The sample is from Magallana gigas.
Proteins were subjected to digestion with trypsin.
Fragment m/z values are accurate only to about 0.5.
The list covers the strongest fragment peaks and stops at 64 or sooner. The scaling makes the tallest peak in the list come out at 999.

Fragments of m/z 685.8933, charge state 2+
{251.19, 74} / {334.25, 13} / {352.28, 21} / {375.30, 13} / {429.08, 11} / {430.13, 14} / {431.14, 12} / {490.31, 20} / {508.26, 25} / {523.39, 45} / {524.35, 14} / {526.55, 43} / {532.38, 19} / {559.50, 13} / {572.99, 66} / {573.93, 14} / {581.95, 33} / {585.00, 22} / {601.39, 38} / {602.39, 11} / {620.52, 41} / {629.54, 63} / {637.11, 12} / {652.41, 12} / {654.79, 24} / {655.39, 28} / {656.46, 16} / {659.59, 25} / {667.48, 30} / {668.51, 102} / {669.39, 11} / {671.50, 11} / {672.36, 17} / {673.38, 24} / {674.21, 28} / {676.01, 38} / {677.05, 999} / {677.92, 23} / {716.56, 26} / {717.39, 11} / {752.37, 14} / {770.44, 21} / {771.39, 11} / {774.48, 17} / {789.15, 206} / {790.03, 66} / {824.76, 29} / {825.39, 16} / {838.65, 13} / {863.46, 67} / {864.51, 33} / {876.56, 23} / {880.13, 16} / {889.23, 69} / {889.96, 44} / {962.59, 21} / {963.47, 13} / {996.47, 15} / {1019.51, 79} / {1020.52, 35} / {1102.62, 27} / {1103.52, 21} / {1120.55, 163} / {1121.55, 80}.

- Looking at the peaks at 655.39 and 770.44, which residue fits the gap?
  Gap of 115.05 observed, consistent with residue mass 115.03 for aspartate (D).

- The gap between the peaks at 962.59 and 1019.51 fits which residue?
  The step is 56.92; glycine (G) has residue mass 57.02 and matches it.

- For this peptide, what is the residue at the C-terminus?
  R, that is, arginine.

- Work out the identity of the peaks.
  y5 (601.39); y6 +D (716.56); y7 +F (863.46); y8 +V (962.59); y9 +G (1019.51); y10 +T (1120.55); y11++ +H (629.54); b2 +LH (251.19); b3 +T (352.28); b5 +GV (508.26); b6 +F (655.39); b7 +D (770.44); y10-H2O (1102.62); b5-H2O (490.31); precursor-H2O++ (677.05); y5 13C (602.39); y6 13C (717.39); b7 13C (771.39); y7 13C (864.51); y8 13C (963.47); y9 13C (1020.52); y10 13C (1121.55)

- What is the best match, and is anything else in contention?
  {"LHTGVFDIISLR": 0.99}